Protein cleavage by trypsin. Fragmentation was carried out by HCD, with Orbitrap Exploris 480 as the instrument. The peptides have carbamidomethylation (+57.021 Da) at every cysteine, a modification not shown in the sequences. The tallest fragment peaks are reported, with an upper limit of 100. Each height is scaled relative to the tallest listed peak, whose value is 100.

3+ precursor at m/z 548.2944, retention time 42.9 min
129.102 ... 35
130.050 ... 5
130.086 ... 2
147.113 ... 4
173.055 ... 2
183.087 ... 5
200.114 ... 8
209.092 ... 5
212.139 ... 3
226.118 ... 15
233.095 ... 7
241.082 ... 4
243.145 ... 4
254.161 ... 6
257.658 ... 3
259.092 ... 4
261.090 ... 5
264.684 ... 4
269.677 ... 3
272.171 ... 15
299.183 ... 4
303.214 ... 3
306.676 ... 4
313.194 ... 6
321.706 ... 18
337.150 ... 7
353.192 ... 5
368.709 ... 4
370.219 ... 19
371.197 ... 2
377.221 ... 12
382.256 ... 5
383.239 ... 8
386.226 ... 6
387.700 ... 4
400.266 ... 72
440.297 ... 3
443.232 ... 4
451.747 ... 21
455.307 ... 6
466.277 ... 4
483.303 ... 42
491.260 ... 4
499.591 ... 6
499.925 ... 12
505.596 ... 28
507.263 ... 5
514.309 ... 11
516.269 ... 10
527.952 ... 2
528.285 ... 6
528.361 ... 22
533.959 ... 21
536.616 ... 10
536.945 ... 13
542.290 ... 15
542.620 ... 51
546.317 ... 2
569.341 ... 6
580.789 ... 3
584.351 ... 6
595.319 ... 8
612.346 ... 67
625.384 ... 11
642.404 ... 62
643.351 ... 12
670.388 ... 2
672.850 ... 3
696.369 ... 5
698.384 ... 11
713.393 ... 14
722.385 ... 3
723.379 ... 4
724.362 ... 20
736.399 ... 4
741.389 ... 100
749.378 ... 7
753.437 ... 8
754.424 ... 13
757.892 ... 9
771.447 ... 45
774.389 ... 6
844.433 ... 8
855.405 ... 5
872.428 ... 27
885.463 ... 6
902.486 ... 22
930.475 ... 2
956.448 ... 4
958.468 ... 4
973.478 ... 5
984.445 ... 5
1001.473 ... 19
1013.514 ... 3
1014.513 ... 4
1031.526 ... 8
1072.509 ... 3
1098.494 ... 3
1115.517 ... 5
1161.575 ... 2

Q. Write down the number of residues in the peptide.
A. 13 residues.

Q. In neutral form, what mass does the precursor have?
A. Mass (neutral) 1641.861 Da, computed as (m/z − 1.00728) × 3.

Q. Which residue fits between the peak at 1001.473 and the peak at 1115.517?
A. A residue mass of 114.043, that of asparagine (N), matches the observed gap of 114.044.

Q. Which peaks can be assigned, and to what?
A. 147.113 y1 +K | 303.214 y2 +R | 400.266 y3 +P | 528.361 y4 +K | 264.684 y4(2+) | 642.404 y5 +N | 321.706 y5(2+) | 771.447 y6 +E | 386.226 y6(2+) | 902.486 y7 +M | 451.747 y7(2+) | 1031.526 y8 +E | 516.269 y8(2+) | 580.789 y9(2+) +E | 672.850 y11(2+) +AL | 722.385 y12(2+) +V | 200.114 b1 +[Carbamyl]-R | 299.183 b2 +V | 370.219 b3 +A | 483.303 b4 +L | 612.346 b5 +E | 306.676 b5(2+) | 741.389 b6 +E | 371.197 b6(2+) | 872.428 b7 +M | 1001.473 b8 +E | 1115.517 b9 +N | 129.102 y1-H2O | 130.086 y1-NH3 | 382.256 y3-H2O | 383.239 y3-NH3 | 625.384 y5-NH3 | 313.194 y5-NH3(2+) | 753.437 y6-H2O | 754.424 y6-NH3 | 377.221 y6-H2O(2+) | 885.463 y7-NH3 | 443.232 y7-NH3(2+) | 1013.514 y8-H2O | 507.263 y8-H2O(2+) | 353.192 b3-NH3 | 466.277 b4-NH3 | 595.319 b5-NH3 | 723.379 b6-H2O | 724.362 b6-NH3 | 855.405 b7-NH3 | 984.445 b8-NH3 | 1098.494 b9-NH3 | 455.307 a4 | 584.351 a5 | 713.393 a6 | 844.433 a7 | 973.478 a8 | 542.290 parent-H2O(3+) | 542.620 parent-NH3(3+) | 233.095 int EM-CO | 241.082 int EE-H2O | 243.145 int NK | 254.161 int PR | 259.092 int EE | 261.090 int EM

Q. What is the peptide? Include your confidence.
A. [Carbamyl]-RVALEEMENKPRK (strong)

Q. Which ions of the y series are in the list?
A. y1, y2, y3, y4, y5, y6, y7, y8, y9, y11 and y12.